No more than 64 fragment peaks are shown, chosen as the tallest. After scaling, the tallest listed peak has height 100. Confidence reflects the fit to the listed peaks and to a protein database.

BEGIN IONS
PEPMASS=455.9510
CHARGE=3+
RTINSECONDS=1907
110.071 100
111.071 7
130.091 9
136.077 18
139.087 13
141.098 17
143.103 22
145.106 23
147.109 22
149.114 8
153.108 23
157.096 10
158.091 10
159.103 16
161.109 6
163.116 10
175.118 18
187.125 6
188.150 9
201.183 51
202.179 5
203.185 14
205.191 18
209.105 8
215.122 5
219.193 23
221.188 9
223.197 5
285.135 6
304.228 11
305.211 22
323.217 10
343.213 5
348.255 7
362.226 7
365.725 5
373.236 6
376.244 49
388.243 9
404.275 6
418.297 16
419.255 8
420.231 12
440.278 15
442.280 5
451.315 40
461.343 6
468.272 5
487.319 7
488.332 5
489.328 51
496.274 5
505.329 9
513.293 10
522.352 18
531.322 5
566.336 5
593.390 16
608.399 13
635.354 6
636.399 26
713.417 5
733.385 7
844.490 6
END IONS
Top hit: [iTRAQ8plex]-ALFHAAK[iTRAQ8plex] (almost certain)
Modifications: an iTRAQ 8-plex tag on the N-terminus and an iTRAQ 8-plex tag on K7
Molecular formula: C50[13C]14H104N16[15N]2O14
Theoretical neutral mass: 1364.8390 Da
From protein: Gamma-soluble NSF attachment protein (NAPG, Q99747)
Residues: 70-76
Protein's organism: Homo sapiens
Neutral mass: 1364.831 Da
Peak assignments: 110.07 (immonium H), 305.21 (cleaved tag), 348.26 (a1), 365.73 (y4(2+)), 376.24 (b1), 451.32 (y1), 461.34 (a2), 489.33 (b2), 505.33 (y2-17), 522.35 (y2), 593.39 (y3), 608.40 (a3), 636.40 (b3), 713.42 (y4-17), 844.49 (b5)

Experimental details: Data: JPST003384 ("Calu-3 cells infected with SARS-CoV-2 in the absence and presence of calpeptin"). The sample under study is from Homo sapiens. The sample: strain: Calu-3; material: cells. Protease: trypsin. The instrument in this experiment was TripleTOF 5600.